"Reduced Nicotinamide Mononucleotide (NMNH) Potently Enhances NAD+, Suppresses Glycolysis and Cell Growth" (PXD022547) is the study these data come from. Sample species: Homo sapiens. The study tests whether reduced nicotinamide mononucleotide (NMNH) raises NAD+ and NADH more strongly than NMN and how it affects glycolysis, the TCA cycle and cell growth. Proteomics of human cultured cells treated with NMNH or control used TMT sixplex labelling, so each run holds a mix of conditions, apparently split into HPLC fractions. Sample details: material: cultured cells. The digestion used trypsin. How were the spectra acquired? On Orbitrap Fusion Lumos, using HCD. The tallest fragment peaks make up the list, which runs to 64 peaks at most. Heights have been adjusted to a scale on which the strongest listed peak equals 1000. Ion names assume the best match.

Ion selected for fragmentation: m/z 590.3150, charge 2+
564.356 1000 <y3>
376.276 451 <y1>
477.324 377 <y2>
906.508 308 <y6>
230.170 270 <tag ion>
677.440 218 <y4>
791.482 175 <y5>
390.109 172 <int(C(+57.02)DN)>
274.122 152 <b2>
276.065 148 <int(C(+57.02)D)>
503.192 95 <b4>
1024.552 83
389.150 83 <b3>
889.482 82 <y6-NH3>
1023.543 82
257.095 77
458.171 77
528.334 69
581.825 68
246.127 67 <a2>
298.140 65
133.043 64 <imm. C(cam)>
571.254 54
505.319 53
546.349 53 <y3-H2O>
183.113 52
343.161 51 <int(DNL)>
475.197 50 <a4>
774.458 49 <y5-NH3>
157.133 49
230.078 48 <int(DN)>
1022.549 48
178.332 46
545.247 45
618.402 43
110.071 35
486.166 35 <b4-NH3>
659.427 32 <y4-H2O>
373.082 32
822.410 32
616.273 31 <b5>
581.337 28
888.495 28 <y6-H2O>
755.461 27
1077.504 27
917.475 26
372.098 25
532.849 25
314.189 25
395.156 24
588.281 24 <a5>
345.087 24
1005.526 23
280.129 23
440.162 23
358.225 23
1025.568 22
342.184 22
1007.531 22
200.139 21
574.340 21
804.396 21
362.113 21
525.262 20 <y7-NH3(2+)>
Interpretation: LC(+57.02)DNLSTK(+229.16) (confident, 99%)
Elemental formula: C46[13C]4H87N12[15N]O17S
Error: -1.2 ppm
Measured neutral mass: 1178.615 Da
Residues the ladder does not order: L1-C2